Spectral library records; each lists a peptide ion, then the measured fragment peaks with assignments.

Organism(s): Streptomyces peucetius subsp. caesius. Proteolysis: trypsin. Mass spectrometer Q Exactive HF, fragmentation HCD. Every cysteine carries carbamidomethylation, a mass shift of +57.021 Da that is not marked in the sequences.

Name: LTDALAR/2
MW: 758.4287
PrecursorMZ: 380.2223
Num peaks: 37
70.066 102
72.081 144
77.735 31
84.081 69
86.097 999 imm(L/I)
125.107 73
129.102 162
142.123 140
143.117 34
145.751 32
147.113 89
152.107 81
154.067 32
157.133 219 int. AL-CO
169.134 93
171.521 30
175.120 141 y1
185.129 59 int. AL
187.144 174 a2
197.129 62 b2-H2O
215.139 106 b2
229.128 38 y2-NH3
244.166 152
246.155 33 y2
301.518 111
355.201 46
359.239 68 y3
404.877 33
430.278 200 y4
463.471 31
468.769 34
515.288 44
539.862 37
545.303 242 y5
575.281 45
646.350 88 y6
686.040 39
Confidence in the match: 99%

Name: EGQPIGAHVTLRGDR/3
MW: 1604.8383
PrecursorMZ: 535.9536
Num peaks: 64
129.066 152 int. GA
129.102 128
130.086 53
136.076 54
141.066 91
141.102 221
147.112 54
169.061 360 b2-H2O
175.119 762 y1
183.149 420 int. PI-CO
186.088 385 int. GQ
199.070 53
204.135 67
211.145 81 int. PI
214.155 323
216.098 78
225.711 72
226.082 57
244.093 91
266.125 111 int. GAH
269.124 63
280.093 70
297.119 402 b3-H2O
299.062 80
301.521 52
315.129 106 b3
327.130 91
349.151 95
361.198 62
365.191 55 int. GAHV
414.716 62
431.246 144 y12+++
431.575 54
467.930 68
468.261 94 y8-H2O++
468.756 58 y8-NH3++
476.261 56 int. PIGAH
477.265 88 y8++
509.355 65
512.788 107 y9++
532.286 84 y10-H2O++
532.785 98 y10-NH3++
541.297 926 y10++
575.336 54
584.260 51
597.839 277 y11++
598.835 59
610.398 107
611.407 220
612.395 316
637.361 258 y12-H2O++
646.365 999 y12++
700.374 151 y6-NH3
717.388 71
725.489 76
823.372 54
825.540 96
826.543 214
827.417 56
828.422 208
907.473 112
965.568 73
1020.538 63
1117.606 162
Confidence in the match: 99%

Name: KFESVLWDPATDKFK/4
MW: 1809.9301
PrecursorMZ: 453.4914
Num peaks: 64
129.102 624 y1-H2O
130.066 695
130.087 168 y1-NH3
132.081 344
136.076 158
141.102 604 int. PA-CO
147.113 233 y1
153.102 108
158.093 153
159.078 119
159.092 990 imm(W)
159.114 100
169.097 177 int. PA
170.060 325
171.113 108
175.119 717
183.149 205
185.092 111
187.086 131
199.181 225
202.086 261
214.098 115
225.699 137
226.119 110
231.148 110
244.130 119 int. DK
263.167 205
270.144 148 int. PAT
272.175 214 int. LW-CO
276.172 164 b2
285.087 686
294.182 242 y2
300.171 156 int. LW
301.500 130
302.114 215 int. WD
305.163 102
345.180 121 int. TDK
367.164 103
385.172 220 int. DPAT
387.204 160 b3-H2O
395.217 104 y7-NH3++
403.725 598 y7++
405.212 171 b3
415.194 108
422.278 215 y3
471.244 105
474.239 349 b4-H2O
475.237 98
492.247 362 b4
513.267 153 int. PATDK
537.306 123 y4
563.316 247 a5
564.329 104
573.301 297 b5-H2O
588.323 108
591.315 660 b5
638.350 371 y5
642.320 193
678.355 158
679.350 202
709.389 295 y6
786.432 105
806.440 999 y7
921.464 234 y8
Confidence in the match: 99%

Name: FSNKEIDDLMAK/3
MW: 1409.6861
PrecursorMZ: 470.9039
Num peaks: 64
101.071 143
103.055 83
104.053 28 imm(M)
110.072 20
120.071 21
120.073 18
120.081 999 imm(F)
120.091 31
129.103 278 y1-H2O
130.087 83 y1-NH3
136.076 41
143.118 44
147.113 113 y1
162.091 68
169.134 54
175.120 20
199.180 21
200.140 21 y2-H2O
201.124 42 y2-NH3
202.082 23 int. SN
207.112 76 a2
209.092 31
214.155 260
218.150 164 y2
224.233 56
226.118 64
229.119 25 int. ID
235.108 27 b2
242.150 42
243.146 36 int. NK
244.166 104
245.133 27 int. LM
254.148 20
289.651 18
295.139 18 b5-NH3++
299.173 34
301.516 34
312.163 21
313.151 25
343.197 26
344.145 51 int. IDD
345.213 30
349.191 82 y3
424.186 20
441.217 20
442.195 21
456.283 22
459.222 38 y8-NH3++
462.277 71 y4
477.249 20 b4
529.337 44
531.773 18 y9++
572.288 16
577.304 70 y5
578.315 17
588.277 22 b5-H2O
606.291 55 b5
614.400 24
692.329 61 y6
699.438 145
805.412 48 y7
812.524 20
934.449 75 y8
1062.540 24 y9
Confidence in the match: 99%

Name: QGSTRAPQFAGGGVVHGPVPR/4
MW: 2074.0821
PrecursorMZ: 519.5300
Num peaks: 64
157.097 99 int. GV
158.092 55 a2
159.076 65
173.129 133
175.107 144
175.122 64 y1
185.092 136
200.139 71
201.124 96
203.103 197
207.113 243
213.087 65
220.109 60
225.548 123
226.119 132 int. PQ
228.134 54
237.136 53 int. VH
243.145 106
255.145 142 y2-NH3
271.139 101 int. GGGV
272.172 210 y2
284.163 59
328.167 59
331.691 373 y6++
341.171 57 b7-NH3++
363.706 68
381.227 81 y7++
402.684 219
405.206 58
438.578 124
468.296 277 y4
474.266 202
478.736 67 b9-NH3++
502.279 59
507.275 55
513.241 233 b5-NH3
516.292 196 y11++
523.803 67
525.315 999 y5
551.807 149 y12++
556.284 75
574.830 77
584.279 304 b6-NH3
592.276 60
599.293 278 b13-H2O++
624.854 84
625.349 112 y13++
634.825 73
648.826 88 b14-H2O++
662.375 495 y6
676.377 155
698.359 154 b7
707.304 76
761.436 175 y7
781.395 69
804.348 137
809.387 311 b8-NH3
846.477 137
847.491 62
947.542 222
948.533 89
956.446 58
1031.579 73 y11
1046.602 56
Confidence in the match: 99%

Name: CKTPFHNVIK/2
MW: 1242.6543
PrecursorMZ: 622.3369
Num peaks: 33
100.583 88
110.072 117 imm(H)
116.321 93
121.005 88
129.102 999 y1-H2O
133.043 148 a1
147.113 219 y1
157.135 93
158.298 99
221.093 97
224.850 337
253.924 102
258.145 138
260.198 102 y2
271.122 225 b2-H2O
272.105 208 b2-NH3
289.133 592 b2
301.499 165
390.182 303 b3
443.207 347 b7++
473.312 131 y4
484.232 101 b8-NH3++
496.227 170
546.194 109
595.292 143
648.062 95
696.346 136
708.386 118 int. PFHNVI
710.980 107
764.417 121
854.478 440
955.538 214 y8
1153.597 114
Confidence in the match: 99%